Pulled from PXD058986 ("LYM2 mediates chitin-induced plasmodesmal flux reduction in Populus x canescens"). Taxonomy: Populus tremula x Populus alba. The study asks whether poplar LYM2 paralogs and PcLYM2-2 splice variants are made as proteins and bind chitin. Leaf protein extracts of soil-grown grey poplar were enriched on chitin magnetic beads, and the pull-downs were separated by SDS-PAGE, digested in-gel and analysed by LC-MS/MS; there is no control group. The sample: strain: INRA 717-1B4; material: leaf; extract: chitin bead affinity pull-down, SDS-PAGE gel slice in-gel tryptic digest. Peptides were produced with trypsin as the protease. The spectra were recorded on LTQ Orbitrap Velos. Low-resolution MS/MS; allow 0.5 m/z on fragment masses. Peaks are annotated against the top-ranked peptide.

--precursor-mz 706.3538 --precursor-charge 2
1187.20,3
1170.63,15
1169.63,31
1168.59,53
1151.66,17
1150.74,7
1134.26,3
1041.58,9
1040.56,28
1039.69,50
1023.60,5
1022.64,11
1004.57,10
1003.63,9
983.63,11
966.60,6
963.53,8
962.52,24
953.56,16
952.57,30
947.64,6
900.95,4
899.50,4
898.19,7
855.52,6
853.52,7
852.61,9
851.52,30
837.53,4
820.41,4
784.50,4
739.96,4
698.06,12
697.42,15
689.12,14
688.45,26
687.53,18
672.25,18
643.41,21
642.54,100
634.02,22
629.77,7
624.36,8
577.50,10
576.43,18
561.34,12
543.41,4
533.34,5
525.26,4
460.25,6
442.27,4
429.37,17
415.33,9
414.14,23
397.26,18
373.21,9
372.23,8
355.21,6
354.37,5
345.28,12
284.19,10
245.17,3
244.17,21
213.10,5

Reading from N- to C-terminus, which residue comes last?
Lysine (K).

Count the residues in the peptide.
Peptide length = 13 residues.

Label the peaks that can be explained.
244.17 y2+ +PK, 372.23 y3+ +Q, 429.37 y4+ +G, 576.43 y5+ +F, 851.52 y7+ +FQ, 952.57 y8+ +T, 1039.69 y9+ +S, 642.54 y11++ +PF, 373.21 b4+, 460.25 b5+ +S, 561.34 b6+ +T, 983.63 b9+ +FQF, 1040.56 b10+ +G, 1168.59 b11+ +Q, 354.37 y3-H2O+, 355.21 b4-H2O+, 442.27 b5-H2O+, 543.41 b6-H2O+, 966.60 b9-NH3+, 1150.74 b11-H2O+, 1151.66 b11-NH3+, 345.28 a4+, 533.34 a6+, 1022.64 b10-H2O+ or y9-NH3+, 697.42 parent-H2O++, 852.61 y7+ isotope, 953.56 y8+ isotope, 1041.58 b10+ isotope, 1169.63 b11+ isotope

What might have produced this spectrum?
AGPFSTFQFGQPK
Assignment confidence: 99%
Other contenders: none found

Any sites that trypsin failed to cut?
It has none.

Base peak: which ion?
The peak at m/z 642.54 is the ion y11++, which here means the last 11 residues (PFSTFQFGQPK), charge 2+.

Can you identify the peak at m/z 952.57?
m/z 952.57 is y8+: the last 8 residues (TFQFGQPK), charge 1+.